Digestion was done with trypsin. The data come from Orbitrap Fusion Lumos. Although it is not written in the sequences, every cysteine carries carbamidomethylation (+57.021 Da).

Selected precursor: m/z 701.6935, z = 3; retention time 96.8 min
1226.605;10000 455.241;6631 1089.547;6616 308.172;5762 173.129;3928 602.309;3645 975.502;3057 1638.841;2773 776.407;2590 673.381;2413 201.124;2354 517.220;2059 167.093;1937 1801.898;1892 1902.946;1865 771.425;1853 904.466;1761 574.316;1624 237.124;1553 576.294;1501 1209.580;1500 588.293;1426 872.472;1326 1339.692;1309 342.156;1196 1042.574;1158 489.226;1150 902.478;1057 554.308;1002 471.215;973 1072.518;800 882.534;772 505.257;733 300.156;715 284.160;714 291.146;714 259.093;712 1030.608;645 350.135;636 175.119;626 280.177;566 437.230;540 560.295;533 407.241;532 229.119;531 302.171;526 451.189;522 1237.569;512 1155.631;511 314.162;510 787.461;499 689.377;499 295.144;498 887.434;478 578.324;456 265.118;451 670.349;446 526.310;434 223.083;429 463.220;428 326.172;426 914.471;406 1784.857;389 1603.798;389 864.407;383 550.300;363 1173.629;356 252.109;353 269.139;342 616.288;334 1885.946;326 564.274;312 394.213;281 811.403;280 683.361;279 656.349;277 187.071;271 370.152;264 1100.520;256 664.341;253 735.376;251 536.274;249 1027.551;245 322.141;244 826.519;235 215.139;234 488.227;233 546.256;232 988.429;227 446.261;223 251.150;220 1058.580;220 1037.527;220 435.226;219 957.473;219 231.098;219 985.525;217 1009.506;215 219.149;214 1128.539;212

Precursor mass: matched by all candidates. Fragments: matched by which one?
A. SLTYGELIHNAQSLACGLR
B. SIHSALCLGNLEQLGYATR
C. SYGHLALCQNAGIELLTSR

Best fit: A

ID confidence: 0.99
Fragment assignments: 173.129 = a2; 175.119 = y1; 187.071 = internal GE; 201.124 = b2; 215.139 = internal LT; 237.124 = internal TY-CO; 251.150 = internal IH; 252.109 = internal HN; 265.118 = internal TY; 284.160 = b3-H2O; 300.156 = internal GEL; 302.171 = b3; 322.141 = internal TYG; 350.135 = internal YGE; 435.226 = internal LTYG; 463.220 = internal YGEL; 488.227 = y4-NH3; 505.257 = y4; 536.274 = y10-H2O(2+); 576.294 = y5; 664.341 = b12(2+); 670.349 = y12(2+); 689.377 = y6; 776.407 = y7; 811.403 = y15-NH3(2+); 887.434 = y8-NH3; 904.466 = y8; 975.502 = y9; 1072.518 = y10-NH3; 1089.547 = y10; 1209.580 = y11-NH3; 1226.605 = y11; 1339.692 = y12; 1638.841 = y15; 1784.857 = y16-NH3; 1801.898 = y16; 1902.946 = y17